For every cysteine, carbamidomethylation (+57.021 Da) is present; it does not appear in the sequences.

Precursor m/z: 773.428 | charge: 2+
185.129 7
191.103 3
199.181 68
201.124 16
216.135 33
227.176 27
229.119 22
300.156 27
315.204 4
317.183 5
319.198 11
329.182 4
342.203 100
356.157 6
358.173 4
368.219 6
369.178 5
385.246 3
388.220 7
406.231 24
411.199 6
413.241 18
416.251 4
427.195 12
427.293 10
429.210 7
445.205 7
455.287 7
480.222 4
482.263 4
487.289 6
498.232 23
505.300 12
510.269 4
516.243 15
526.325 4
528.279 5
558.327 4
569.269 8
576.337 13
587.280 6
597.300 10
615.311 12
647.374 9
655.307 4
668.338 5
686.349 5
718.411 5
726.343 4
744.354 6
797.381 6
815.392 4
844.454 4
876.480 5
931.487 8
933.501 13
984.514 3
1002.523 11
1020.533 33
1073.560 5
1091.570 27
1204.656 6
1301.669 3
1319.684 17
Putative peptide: LIDLASGGTAAAVSKTA (confidence 0.99)
PTMs: none
Share of listed intensity explained: 74%
Order not fixed by the main ion series: G8-T9, T16-A17
Fragment matches: {"LA internal": 185.129, "y2": 191.103, "a2": 199.181, "ID-CO internal": 201.124, "SK internal": 216.135, "b2": 227.176, "ID internal": 229.119, "DLA internal": 300.156, "VSK internal": 315.204, "SKT internal": 317.183, "y3": 319.198, "LASG internal": 329.182, "b3": 342.203, "y4-H2O": 388.220, "y4": 406.231, "IDLA internal": 413.241, "VSKT internal": 416.251, "a4": 427.293, "b4": 455.287, "y5-H2O": 487.289, "y5": 505.300, "b5": 526.325, "y6-H2O": 558.327, "y6": 576.337, "y7": 647.374, "y8": 718.411, "y10": 876.480, "y11": 933.501, "y12-H2O": 1002.523, "y12": 1020.533, "y13-H2O": 1073.560, "y13": 1091.570, "y14": 1204.656, "y15-H2O": 1301.669, "y15": 1319.684}

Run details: The analysed material came from Caenorhabditis elegans. Conditions of this sample: strain: syp-4::ha(ie29); gfp::cosa-1(meIs8); genotype: HA-tagged SYP-4, GFP-tagged COSA-1; material: meiotic nuclei from germline; time: young adult (48 hours after L1); medium: peptone-enriched nematode growth medium with E. coli OP50; treatment: bait: anti-HA antibody (SYP-4::HA); extract: anti-HA immunoprecipitation, in-gel digestion. Digestion protease: chymotrypsin.